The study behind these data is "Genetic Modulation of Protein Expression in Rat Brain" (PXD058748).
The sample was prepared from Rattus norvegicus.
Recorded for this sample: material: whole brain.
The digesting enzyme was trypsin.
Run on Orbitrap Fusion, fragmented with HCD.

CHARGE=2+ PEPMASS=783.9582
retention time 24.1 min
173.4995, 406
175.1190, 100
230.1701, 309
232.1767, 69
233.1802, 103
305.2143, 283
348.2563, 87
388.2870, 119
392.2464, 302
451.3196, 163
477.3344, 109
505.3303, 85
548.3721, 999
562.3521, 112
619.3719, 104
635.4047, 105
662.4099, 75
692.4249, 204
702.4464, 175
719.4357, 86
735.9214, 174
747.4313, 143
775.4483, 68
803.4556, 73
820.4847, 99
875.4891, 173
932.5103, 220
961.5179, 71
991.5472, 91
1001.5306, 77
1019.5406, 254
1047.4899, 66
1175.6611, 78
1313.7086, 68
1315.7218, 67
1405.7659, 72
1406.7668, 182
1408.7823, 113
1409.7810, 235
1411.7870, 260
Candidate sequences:
* (tmtpro)-SLGGQQGSPK(tmtpro) - 0.99
Precursor mass error: -0.3 ppm; Explained intensity: 58%; Source protein: IQ motif and SEC7 domain-containing protein 1 (Iqsec1, A0A0G2JUG7); Stretches of unproven order: none
Peak labels: 305.2143: tag ion | 392.2464: b(1) | 451.3196: y(1) | 477.3344: a(2) | 505.3303: b(2) | 548.3721: y(2) | 562.3521: b(3) | 619.3719: b(4) | 635.4047: y(3) | 692.4249: y(4) | 719.4357: a(5) | 747.4313: b(5) | 775.4483: p-NH3++ | 803.4556: y(5)-NH3 | 820.4847: y(5) | 875.4891: b(6) | 932.5103: b(7) | 991.5472: a(8) | 1001.5306: b(8)-H2O | 1019.5406: b(8) | 1175.6611: y(9)